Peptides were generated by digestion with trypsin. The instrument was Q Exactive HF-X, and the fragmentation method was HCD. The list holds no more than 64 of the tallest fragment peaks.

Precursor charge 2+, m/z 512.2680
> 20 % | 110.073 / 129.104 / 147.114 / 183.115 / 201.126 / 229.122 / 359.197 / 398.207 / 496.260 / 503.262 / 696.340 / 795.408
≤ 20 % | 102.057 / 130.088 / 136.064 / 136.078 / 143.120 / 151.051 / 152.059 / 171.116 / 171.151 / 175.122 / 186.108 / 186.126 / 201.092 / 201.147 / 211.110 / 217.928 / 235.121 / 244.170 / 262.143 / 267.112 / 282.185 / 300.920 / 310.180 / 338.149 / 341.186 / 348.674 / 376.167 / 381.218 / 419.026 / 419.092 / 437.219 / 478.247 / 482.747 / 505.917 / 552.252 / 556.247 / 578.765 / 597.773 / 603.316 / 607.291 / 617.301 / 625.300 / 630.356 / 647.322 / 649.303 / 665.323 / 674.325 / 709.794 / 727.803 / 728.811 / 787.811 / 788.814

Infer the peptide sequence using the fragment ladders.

The neutral mass of the precursor (m/z 512.2680, 2+) is 1022.521 Da.

In the y series, reading runs from the C-terminus and begins at water plus a proton (19.018):
y1 147.114: +128.096 = K
y2 262.143: +115.029 = D
y3 359.197: +97.054 = P
y4 496.260: +137.063 = H
y5 625.300: +129.040 = E
y6 696.340: +71.040 = A
y7 795.408: +99.068 = V
How far from the last y ion to MH+? 228.12 = a mass that would fit D + L/I, or E + V

What the steps support is [gap 228.12]VAEHPDK; they leave the rest open.

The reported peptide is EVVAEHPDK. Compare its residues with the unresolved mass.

EV accounts for the 228.12 gap (calc. 228.111).
The peptide's calculated mass is 1022.503 Da.

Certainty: 99%
Peaks accounted for:
| m/z | ion |
|---|---|
| 102.057 | a1 |
| 110.073 | imm. H |
| 129.104 | y1-H2O |
| 130.088 | y1-NH3 |
| 143.120 | internal-VA-CO |
| 147.114 | y1 |
| 171.116 | internal-VA |
| 201.126 | a2 |
| 211.110 | b2-H2O |
| 229.122 | b2 |
| 235.121 | internal-HP |
| 262.143 | y2 |
| 267.112 | internal-EH |
| 310.180 | b3-H2O |
| 338.149 | internal-AEH |
| 341.186 | y3-H2O |
| 348.674 | y6++ |
| 359.197 | y3 |
| 381.218 | b4-H2O |
| 398.207 | y7++ |
| 437.219 | internal-VAEH |
| 478.247 | y4-H2O |
| 496.260 | y4 |
| 503.262 | precursor-H2O++ |
| 607.291 | y5-H2O |
| 625.300 | y5 |
| 647.322 | b6-H2O |
| 696.340 | y6 |
| 795.408 | y7 |